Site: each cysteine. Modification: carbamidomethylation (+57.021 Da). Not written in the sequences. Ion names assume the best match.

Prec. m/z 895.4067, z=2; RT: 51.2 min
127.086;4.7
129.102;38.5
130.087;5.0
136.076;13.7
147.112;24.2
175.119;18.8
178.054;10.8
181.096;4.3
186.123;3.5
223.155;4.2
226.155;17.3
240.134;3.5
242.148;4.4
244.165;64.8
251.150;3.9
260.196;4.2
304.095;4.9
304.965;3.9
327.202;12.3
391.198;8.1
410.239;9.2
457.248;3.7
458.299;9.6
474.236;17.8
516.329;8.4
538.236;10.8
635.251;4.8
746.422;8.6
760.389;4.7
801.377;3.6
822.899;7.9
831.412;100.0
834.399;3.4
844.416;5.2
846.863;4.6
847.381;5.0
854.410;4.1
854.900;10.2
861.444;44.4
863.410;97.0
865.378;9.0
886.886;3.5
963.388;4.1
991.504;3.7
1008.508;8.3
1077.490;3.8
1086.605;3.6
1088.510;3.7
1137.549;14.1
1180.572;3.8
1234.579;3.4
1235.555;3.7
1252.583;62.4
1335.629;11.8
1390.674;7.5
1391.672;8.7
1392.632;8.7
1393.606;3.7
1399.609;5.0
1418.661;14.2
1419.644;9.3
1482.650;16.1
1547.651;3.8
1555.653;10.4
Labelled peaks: 147.112 y1+ | 244.165 y2+ | 391.198 y3+ | 538.236 y4+ | 516.329 b4+ | 746.422 b6+ | 861.444 b7+ | 1008.508 b8+ | 1137.549 b9+ | 1252.583 b10+ | 1399.609 b11+ | 129.102 y1-H2O+ | 130.087 y1-NH3+ | 226.155 y2-H2O+ | 327.202 y3-CH4SO+ | 474.236 y4-CH4SO+ | 635.251 y5-H2O+ | 865.378 y7-CH4SO+ | 844.416 b7-NH3+ | 1234.579 b10-H2O+ | 1235.555 b10-NH3+ | 1482.650 b12-CH4SO+ | 863.410 parent-CH4SO++ | 886.886 parent-NH3++
Top hit: RVFITEDFEDM(+15.99)M(+15.99)PK
Match confidence: high
Also possible: none found
Mods: oxidation on M11 and oxidation on M12 | Chemical formula: C78H120N18O26S2 | Explained intensity: 58% | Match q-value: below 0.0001 | Species: Dreissena polymorpha | Measured neutral mass: 1788.799 Da | Stretches of unproven order: R1-I4, T5-E6

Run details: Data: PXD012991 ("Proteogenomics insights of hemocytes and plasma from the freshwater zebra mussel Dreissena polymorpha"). Sample origin: Dreissena polymorpha. Peptides were produced with trypsin as the protease. The instrument in this experiment was Q Exactive.